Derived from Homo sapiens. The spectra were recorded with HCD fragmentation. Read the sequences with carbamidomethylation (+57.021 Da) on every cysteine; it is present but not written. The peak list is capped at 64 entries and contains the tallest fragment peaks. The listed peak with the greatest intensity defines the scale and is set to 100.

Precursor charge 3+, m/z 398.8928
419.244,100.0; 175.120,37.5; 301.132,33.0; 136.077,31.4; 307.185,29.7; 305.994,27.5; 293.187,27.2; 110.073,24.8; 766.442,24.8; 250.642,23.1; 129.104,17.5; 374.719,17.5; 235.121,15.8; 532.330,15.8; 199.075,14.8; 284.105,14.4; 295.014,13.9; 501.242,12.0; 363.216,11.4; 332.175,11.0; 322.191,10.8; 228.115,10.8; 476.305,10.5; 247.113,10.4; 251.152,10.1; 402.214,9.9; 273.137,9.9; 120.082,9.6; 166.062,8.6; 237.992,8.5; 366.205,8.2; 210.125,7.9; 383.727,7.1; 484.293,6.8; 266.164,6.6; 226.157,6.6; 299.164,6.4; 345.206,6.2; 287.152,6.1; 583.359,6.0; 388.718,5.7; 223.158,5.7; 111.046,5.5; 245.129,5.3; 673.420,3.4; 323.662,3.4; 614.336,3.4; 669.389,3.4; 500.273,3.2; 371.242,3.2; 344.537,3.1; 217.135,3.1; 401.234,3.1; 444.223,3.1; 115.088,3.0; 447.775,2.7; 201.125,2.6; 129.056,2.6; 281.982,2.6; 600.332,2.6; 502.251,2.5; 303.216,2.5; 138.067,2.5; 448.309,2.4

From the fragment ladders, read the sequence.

Charge 3+ and m/z 398.8928 put the neutral mass of the precursor at 1193.657 Da.

y series, read from the C-terminus, starting from water plus a proton (19.018):
y1 175.120: +156.102 = R
y2 322.191: +147.071 = F
y3 419.244: +97.053 = P
y4 532.330: +113.086 = L/I
y5 669.389: +137.059 = H
y6 766.442: +97.053 = P
Intact peptide (MH+) less the final y ion: 428.22 = an unassigned stretch

These singly charged ions give only part of the sequence: [428.22 Da]PHLPFR. Read L as L or I.

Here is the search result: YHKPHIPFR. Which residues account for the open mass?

428.22: YHK, 428.217 by calculation
The whole peptide comes to 1193.646 Da, against 1193.657 measured.

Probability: 99%
Annotation:
110.073	immonium H
120.082	immonium F
136.077	immonium Y
175.120	y1
210.125	y3(2+)
217.135	internal PF-CO
223.158	internal HI-CO
226.157	internal KP
235.121	internal PH
245.129	internal PF
251.152	internal HI
266.164	internal HK
273.137	a2
301.132	b2
322.191	y2
323.662	b5-NH3(2+)
332.175	b5(2+)
344.537	y8(3+)
363.216	internal HKP
383.727	y6(2+)
388.718	b6(2+)
401.234	a3
402.214	y3-NH3
419.244	y3
447.775	y7(2+)
476.305	internal KPHI
532.330	y4
669.389	y5
766.442	y6